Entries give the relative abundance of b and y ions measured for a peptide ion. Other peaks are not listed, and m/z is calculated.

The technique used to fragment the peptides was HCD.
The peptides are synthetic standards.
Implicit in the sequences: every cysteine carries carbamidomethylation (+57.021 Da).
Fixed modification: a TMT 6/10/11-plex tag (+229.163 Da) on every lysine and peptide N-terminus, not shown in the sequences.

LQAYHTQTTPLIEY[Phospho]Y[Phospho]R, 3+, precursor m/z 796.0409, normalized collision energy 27
1315.537/22[y9] 1273.674/8[b9] 1214.489/19[y8]
1113.442/100[y7] 943.520/6[b6] 903.305/19[y5]
863.472/9[b13^2+] 842.472/24[b5] 798.951/15[b12^2+]
790.221/12[y4] 772.825/7[y11^2+] 705.413/23[b4]
661.178/12[y3] 637.341/69[b9^2+] 607.748/5[y8^2+]
586.817/53[b8^2+] 557.224/42[y7^2+] 542.350/8[b3]
536.293/58[b7^2+] 472.264/38[b6^2+] 421.740/29[b5^2+]
418.149/4[y2] 343.254/5[b1] 175.119/13[y1]

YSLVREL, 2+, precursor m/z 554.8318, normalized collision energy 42
716.430/19[y6] 692.418/39[b4] 629.398/5[y5]
593.350/100[b3] 516.314/9[y4] 489.285/7[b6^2+]
480.266/67[b2] 424.763/20[b5^2+] 393.234/25[b1]
132.102/15[y1]

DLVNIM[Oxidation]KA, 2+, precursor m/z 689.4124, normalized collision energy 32
1033.628/14[y7] 931.512/9[b6] 920.544/17[y6]
821.475/44[y5] 784.477/47[b5] 707.432/18[y4]
671.393/65[b4] 644.889/55[b7^2+] 594.348/35[y3]
557.350/100[b3] 458.281/81[b2] 447.313/37[y2]
345.197/90[b1]

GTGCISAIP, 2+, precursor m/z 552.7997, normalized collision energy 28
989.529/44[b8] 876.445/100[b7] 805.408/6[b6]
718.376/7[b5] 605.291/21[b4] 229.155/9[y2]
116.071/38[y1]

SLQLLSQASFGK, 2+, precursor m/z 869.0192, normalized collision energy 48
1070.641/2[b8] 1066.609/2[y8] 999.604/3[b7]
953.525/5[y7] 871.545/6[b6] 866.493/3[y6]
784.513/15[b5] 738.435/8[y5] 671.429/36[b4]
667.398/12[y4] 580.366/11[y3] 558.345/100[b3]
433.297/23[y2] 430.286/50[b2] 376.276/12[y1]
317.202/71[b1]

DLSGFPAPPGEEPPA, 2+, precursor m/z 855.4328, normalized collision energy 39
1426.705/1[b12] 1297.663/1[b11] 917.493/24[b7]
846.456/11[b6] 793.373/7[y8] 749.403/43[b5]
696.320/1[y7] 602.335/24[b4] 545.313/10[b3]
458.281/8[b2] 345.197/11[b1] 284.160/100[y3]
187.108/77[y2]

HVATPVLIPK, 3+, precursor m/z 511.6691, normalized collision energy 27
1060.672/3[b8] 947.588/10[b7] 834.503/9[b6]
699.497/4[y4] 638.382/11[b4] 586.413/7[y3]
537.335/3[b3] 530.839/3[b8^2+] 474.297/28[b7^2+]
473.328/100[y2] 466.298/1[b2] 448.313/2[y6^2+]
417.755/48[b6^2+] 376.276/5[y1] 368.221/2[b5^2+]
319.695/3[b4^2+] 293.710/2[y3^2+] 237.168/20[y2^2+]

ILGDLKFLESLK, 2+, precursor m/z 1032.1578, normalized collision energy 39
1607.977/9[y10] 1487.924/16[b9] 1435.929/16[y8]
1358.881/17[b8] 1322.845/11[y7] 1245.797/14[b7]
1098.729/25[b6] 965.587/36[y6] 861.034/27[y11^2+]
844.524/10[b11^2+] 818.518/18[y5] 804.492/14[y10^2+]
787.982/16[b10^2+] 775.982/8[y9^2+] 744.466/23[b9^2+]
741.471/14[b5] 718.468/84[y8^2+] 705.434/25[y4]
661.926/15[y7^2+] 628.387/100[b4] 576.392/52[y3]
549.868/7[b6^2+] 513.360/16[b3] 489.360/23[y2]
456.338/40[b2] 376.276/93[y1] 343.254/92[b1]

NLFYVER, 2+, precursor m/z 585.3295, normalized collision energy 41
866.497/9[b5] 826.446/12[y6] 767.429/47[b4]
713.362/11[y5] 604.366/94[b3] 566.293/11[y4]
457.297/69[b2] 403.230/7[y3] 344.213/42[b1]
304.162/7[y2] 175.119/100[y1]